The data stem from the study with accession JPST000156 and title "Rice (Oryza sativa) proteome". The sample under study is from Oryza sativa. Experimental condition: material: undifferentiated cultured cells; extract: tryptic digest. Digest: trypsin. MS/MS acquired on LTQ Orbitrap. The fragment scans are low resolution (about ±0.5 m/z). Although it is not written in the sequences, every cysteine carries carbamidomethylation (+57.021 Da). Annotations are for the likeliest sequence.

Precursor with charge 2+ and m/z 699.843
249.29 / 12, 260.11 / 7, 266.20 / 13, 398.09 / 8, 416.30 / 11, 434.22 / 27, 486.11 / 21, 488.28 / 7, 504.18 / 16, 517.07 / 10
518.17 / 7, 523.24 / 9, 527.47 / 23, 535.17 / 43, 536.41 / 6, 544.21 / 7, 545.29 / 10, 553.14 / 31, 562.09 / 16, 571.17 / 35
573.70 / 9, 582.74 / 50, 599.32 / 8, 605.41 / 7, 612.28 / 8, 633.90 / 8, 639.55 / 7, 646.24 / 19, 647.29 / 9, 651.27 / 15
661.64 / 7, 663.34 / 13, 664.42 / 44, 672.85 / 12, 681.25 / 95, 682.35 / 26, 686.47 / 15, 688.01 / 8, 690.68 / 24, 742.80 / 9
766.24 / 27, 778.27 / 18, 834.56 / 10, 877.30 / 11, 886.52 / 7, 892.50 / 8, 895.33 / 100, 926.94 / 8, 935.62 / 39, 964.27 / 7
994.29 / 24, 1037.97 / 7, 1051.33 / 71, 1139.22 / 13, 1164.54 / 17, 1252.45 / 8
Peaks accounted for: y2+ 260.11, y5+ 651.27, y6+ 766.24, y7+ 895.33, y8+ 994.29, y9+ 1051.33, y10+ 1164.54, y10++ 582.74, b11+ 1252.45, y10-H2O++ 573.70, b5-H2O+ or y4-H2O+ 486.11, y4+ or b5+ 504.18, b8-H2O+ or y7-H2O+ 877.30, p-H2O++ 690.68
Best match: FSIGVEDFEDLK
Probability: 99%
Monoisotopic mass: 1397.6715 Da | Bonds covered: 8 of 11 | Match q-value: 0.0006 | Order not shown by the fragments: F1-S2, F8-D10